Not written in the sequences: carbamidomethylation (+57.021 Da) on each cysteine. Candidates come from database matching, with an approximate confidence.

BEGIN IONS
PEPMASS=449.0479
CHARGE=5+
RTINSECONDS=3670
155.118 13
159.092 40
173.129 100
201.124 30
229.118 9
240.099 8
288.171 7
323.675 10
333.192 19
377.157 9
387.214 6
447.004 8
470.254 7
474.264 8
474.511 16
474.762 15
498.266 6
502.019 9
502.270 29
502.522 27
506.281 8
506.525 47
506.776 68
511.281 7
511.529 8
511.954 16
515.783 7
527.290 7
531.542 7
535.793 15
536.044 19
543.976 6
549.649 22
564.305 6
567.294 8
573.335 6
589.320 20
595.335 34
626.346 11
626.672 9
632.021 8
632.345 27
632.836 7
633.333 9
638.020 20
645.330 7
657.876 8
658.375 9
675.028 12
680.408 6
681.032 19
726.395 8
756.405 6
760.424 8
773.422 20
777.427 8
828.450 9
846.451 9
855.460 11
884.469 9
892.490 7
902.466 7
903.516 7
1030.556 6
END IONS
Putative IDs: {"TVEQHLRLSFGTVFRHWK": "very high"}
Molecular formula: C104H157N31O25 | Intensity explained: 53% | From protein: Zinc finger MYM-type protein 2 (ZMYM2, Q9UBW7) | Taxon: Homo sapiens
Identified fragments:
173.13 → a2
506.78 → y8-H2O^2
159.09 → Imm-W
595.34 → y14^3
201.12 → b2
549.65 → y13^3
773.42 → y5
638.02 → y15^3
589.32 → y9^2
681.03 → y16^3
333.19 → y2
511.95 → y12^3
626.35 → y4
855.46 → y6-NH3
846.45 → b7-H2O
229.12 → internal VE
633.33 → y10^2+i
726.40 → b13-NH3^2
892.49 → y14^2
515.78 → y8^2
632.84 → y10^2
470.25 → y3
1030.56 → y8
387.21 → y5^2

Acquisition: Source species: Homo sapiens. Sample details: strain: U2OS; treatment: hydroxyurea; time: 24 h; extract: His10-SUMO-2 conjugate purification (denaturing). Digestion enzyme: trypsin. Fragmentation mode: HCD.